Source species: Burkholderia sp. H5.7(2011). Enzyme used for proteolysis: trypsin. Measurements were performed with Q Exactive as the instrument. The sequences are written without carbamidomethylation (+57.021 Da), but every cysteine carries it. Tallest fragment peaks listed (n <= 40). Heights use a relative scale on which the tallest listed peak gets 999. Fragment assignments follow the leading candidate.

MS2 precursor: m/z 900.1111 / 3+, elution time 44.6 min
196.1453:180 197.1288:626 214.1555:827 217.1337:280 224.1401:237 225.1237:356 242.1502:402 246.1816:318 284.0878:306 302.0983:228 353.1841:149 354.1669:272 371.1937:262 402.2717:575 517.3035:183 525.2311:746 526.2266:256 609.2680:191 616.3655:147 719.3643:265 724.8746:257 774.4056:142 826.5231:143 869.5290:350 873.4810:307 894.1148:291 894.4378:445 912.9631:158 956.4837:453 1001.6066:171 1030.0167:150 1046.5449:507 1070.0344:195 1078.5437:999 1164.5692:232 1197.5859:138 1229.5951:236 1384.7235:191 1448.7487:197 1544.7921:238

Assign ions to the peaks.
246.1816,y2 +VK
402.2717,y4 +GV
517.3035,y5 +D
616.3655,y6 +V
1001.6066,y10
1448.7487,y14
724.8746,y14++
774.4056,y15++ +V
912.9631,y17++ +NY
956.4837,y18++ +S
1030.0167,y19++ +F
1078.5437,y20++ +P
1164.5692,y22++ +GD
242.1502,b2 +QL
371.1937,b3 +E
1046.5449,y20-CH4SO++
1070.0344,y20-NH3++
224.1401,b2-H2O
225.1237,b2-NH3
353.1841,b3-H2O
354.1669,b3-NH3
525.2311,b5-H2O
214.1555,a2
894.1148,p-H2O+++
894.4378,p-NH3+++
284.0878,internal EGD-H2O
302.0983,internal EGD
609.2680,internal PFSNY

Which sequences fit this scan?
1) QLEGDPFSNYVAM[Oxidation]NDKGSIVDGVVK | 0.99